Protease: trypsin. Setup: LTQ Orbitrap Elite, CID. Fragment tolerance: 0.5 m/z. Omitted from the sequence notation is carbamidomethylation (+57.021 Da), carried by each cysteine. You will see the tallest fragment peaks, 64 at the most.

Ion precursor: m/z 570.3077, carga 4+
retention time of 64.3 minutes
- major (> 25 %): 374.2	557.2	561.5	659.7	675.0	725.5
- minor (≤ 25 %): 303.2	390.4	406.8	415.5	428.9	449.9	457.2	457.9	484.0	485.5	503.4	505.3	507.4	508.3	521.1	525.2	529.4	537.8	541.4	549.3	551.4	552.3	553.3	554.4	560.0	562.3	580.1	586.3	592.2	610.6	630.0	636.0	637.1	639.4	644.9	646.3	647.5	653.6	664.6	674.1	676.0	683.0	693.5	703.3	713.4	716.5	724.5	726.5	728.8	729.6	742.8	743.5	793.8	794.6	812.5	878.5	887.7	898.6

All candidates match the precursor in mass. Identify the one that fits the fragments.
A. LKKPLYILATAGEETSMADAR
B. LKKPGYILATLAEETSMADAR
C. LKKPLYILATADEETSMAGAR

Select C (LKKPLYILATADEETSMAGAR). Per candidate, the matched b and y ions number 6 for A, 4 for B and 17 for C.

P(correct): 0.99
Assignments:
m/z 303.2: y3
m/z 374.2: y4
m/z 428.9: b7^2
m/z 485.5: b8^2
m/z 505.3: y5
m/z 521.1: b9^2
m/z 592.2: y6
m/z 659.7: b18^3
m/z 664.6: b12^2
m/z 693.5: y7
m/z 725.5: b6-H2O
m/z 726.5: b6-H2O iso1
m/z 728.8: b13^2
m/z 743.5: b6
m/z 793.8: b14^2
m/z 887.7: b16^2